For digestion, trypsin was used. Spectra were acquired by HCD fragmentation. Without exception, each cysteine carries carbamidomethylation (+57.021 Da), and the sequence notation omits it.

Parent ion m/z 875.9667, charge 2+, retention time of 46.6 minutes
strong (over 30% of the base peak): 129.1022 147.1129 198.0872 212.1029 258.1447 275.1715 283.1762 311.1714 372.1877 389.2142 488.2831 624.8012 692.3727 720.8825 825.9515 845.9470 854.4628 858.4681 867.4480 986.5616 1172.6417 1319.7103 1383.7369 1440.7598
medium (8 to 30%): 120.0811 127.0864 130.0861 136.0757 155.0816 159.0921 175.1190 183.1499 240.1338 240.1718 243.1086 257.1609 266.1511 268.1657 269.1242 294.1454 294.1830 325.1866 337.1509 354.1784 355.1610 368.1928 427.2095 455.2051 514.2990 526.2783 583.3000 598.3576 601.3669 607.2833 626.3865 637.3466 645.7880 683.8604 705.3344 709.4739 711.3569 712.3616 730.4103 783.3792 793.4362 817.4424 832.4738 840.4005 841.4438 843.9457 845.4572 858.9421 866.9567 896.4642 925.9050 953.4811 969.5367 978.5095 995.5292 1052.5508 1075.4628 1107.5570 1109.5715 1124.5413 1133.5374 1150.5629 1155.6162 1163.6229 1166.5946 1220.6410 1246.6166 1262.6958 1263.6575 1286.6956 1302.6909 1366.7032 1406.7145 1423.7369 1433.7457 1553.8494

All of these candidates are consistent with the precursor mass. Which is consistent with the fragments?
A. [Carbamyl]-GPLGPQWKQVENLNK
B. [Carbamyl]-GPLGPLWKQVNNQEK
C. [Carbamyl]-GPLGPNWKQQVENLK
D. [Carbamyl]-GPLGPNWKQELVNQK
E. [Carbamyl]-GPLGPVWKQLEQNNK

D - [Carbamyl]-GPLGPNWKQELVNQK. The b and y ions that match come to 13 for A, 11 for B, 15 for C, 21 for D and 11 for E.

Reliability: 99%
Fragment matches: [(389.21, "y(3)"), (198.09, "b(2)"), (720.88, "y(12) 2+"), (129.10, "y(1)-H2O"), (311.17, "b(3)"), (1440.76, "y(12)"), (825.95, "y(14) 2+"), (1383.74, "y(11)"), (258.14, "y(2)-NH3"), (858.47, "y(7)"), (147.11, "y(1)"), (692.37, "y(11) 2+"), (986.56, "y(8)"), (275.17, "y(2)"), (1172.64, "y(9)"), (867.45, "parent-NH3 2+"), (372.19, "y(3)-NH3"), (212.10, "internal PN"), (488.28, "y(4)"), (283.18, "a(3)"), (601.37, "y(5)"), (155.08, "internal GP"), (368.19, "b(4)"), (730.41, "y(6)"), (257.16, "y(2)-H2O"), (127.09, "internal GP-CO"), (1553.85, "y(13)"), (683.86, "y(11)-NH3 2+"), (268.17, "internal PLG"), (130.09, "y(1)-NH3"), (1423.74, "y(12)-NH3"), (269.12, "internal GPN"), (1150.56, "b(10)"), (1366.70, "y(11)-NH3"), (243.11, "internal NQ"), (817.44, "y(14)-NH3 2+"), (1286.70, "y(10)"), (1263.66, "b(11)"), (841.44, "y(7)-NH3"), (1133.54, "b(10)-NH3"), (526.28, "internal PNWK"), (1246.62, "b(11)-NH3"), (159.09, "imm W"), (783.38, "internal PNWKQE"), (969.54, "y(8)-NH3"), (866.96, "parent-H2O 2+"), (455.21, "internal GPNW"), (1155.62, "y(9)-NH3")]